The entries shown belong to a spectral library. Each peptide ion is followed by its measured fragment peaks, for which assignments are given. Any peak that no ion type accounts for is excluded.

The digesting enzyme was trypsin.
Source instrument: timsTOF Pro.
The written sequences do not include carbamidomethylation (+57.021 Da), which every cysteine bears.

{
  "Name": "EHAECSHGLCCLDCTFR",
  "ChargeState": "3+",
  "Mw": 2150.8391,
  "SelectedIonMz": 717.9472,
  "data": {"267.105": [311, "b2"],"338.143": [97, "b3"],"426.157": [93, "b7++"],"449.178": [148, "b4-H2O"],"454.658": [107, "b8++"],"486.211": [91, "y7++"],"583.258": [173, "y4"],"591.219": [117, "b10++"],"698.288": [481, "y5"],"711.940": [654, "precursor-H2O+++"],"712.277": [999, "precursor-NH3+++"],"776.280": [139, "b13-H2O++"],"811.367": [358, "y6"],"843.323": [172, "y13++"],"943.364": [538, "y15++"],"971.404": [115, "y7"],"972.408": [136, "y7 isotope"],"1301.539": [94, "y10"],"1302.531": [114, "y10 isotope"]}
}
ID confidence: very strong, 99%

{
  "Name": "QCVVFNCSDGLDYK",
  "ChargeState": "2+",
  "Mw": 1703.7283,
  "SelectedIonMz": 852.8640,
  "data": {"310.172": [231, "y2"],"371.131": [212, "b3-NH3"],"388.164": [196, "b3"],"425.193": [134, "y3"],"470.199": [485, "b4-NH3"],"487.226": [396, "b4"],"595.315": [123, "y5"],"617.272": [104, "b5-NH3"],"634.289": [84, "b5"],"650.774": [105, "y11-NH3++"],"708.825": [93, "y12++"],"748.341": [121, "b6"],"843.857": [999, "precursor-H2O++"],"1071.436": [272, "y9"],"1218.490": [397, "y10"],"1317.583": [115, "y11"],"1416.630": [82, "y12"]}
}
ID confidence: very strong, 99%